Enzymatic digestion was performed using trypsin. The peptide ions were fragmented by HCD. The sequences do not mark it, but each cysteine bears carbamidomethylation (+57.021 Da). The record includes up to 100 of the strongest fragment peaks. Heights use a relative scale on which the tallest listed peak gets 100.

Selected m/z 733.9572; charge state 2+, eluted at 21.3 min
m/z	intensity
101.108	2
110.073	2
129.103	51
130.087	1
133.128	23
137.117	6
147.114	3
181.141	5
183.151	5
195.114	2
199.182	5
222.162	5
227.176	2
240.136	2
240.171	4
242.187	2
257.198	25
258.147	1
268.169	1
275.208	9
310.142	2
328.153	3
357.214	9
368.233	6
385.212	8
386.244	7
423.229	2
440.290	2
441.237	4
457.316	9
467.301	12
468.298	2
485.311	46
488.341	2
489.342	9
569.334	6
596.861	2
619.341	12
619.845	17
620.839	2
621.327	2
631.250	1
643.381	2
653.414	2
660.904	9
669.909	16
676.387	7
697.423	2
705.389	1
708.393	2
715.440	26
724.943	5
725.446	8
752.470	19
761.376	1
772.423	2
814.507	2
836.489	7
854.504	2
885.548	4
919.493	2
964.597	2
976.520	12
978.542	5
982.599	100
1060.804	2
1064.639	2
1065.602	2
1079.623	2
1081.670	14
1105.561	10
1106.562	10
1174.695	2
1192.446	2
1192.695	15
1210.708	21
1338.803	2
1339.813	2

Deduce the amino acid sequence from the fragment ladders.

Precursor m/z 733.9572 at 2+ works out to 1465.900 Da neutral mass.

The y ions, taken from the C-terminus, build up from water plus a proton (19.018):
y1 147.114: +128.096 = K
y2 275.208: +128.094 = K
y4 489.342: +214.134 = a gap consistent with L/I + T
y6 715.440: +226.098 = a gap consistent with E + P
y7 814.507: +99.067 = V
y8 885.548: +71.041 = A
y9 982.599: +97.051 = P
y10 1081.670: +99.071 = V
y11 1210.708: +129.038 = E
y12 1338.803: +128.095 = K
Going from the last y ion to the whole peptide (MH+): 128.10 = K

With a proton (1.007) as the starting point, the b ladder from the N-terminus reads:
b2 257.198: +256.191 = possibly K + K
b3 386.244: +129.046 = E
b4 485.311: +99.067 = V
b6 653.414: +168.103 = a gap consistent with A + P
b7 752.470: +99.056 = V
b(n) 1079.623: +327.153 = residues not identified by this step
b(n) 1192.695: +113.072 = L/I
The whole peptide (MH+ - H2O) lies 256.20 above the last b ion, matching possibly K + K

b 1079.623 plus y 489.342 differs from the neutral mass plus two protons by 101.05 = T

These singly charged ions give only part of the sequence: KKEVPAV{226.098}TLKK. L = Leu or Ile.

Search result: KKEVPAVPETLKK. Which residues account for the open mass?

226.098 = PE (calculated 226.095)
Peptide mass: 1465.887 Da (calculated).

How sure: 0.99
Matched peaks: 101.108 a1, 129.103 y1-H2O, 130.087 y1-NH3, 147.114 y1, 240.136 internal-KE-H2O, 240.171 b2-NH3, 242.187 internal-LK, 257.198 b2, 258.147 internal-KE, 268.169 internal-VPA, 275.208 y2, 310.142 internal-PET-H2O, 328.153 internal-PET, 357.214 internal-KEV, 368.233 b3-H2O, 386.244 b3, 441.237 internal-PETL, 457.316 a4, 467.301 b4-H2O, 485.311 b4, 489.342 y4, 569.334 internal-PETLK, 596.861 b11^2+, 653.414 b6, 660.904 b12^2+, 669.909 y12^2+, 697.423 y6-H2O, 715.440 y6, 724.943 p-H2O^2+, 725.446 p-NH3^2+, 752.470 b7, 814.507 y7, 885.548 y8, 964.597 y9-H2O, 982.599 y9, 1064.639 y10-NH3, 1079.623 b10, 1081.670 y10, 1174.695 b11-H2O, 1192.695 b11, 1210.708 y11, 1338.803 y12, 1339.813 y12 isotope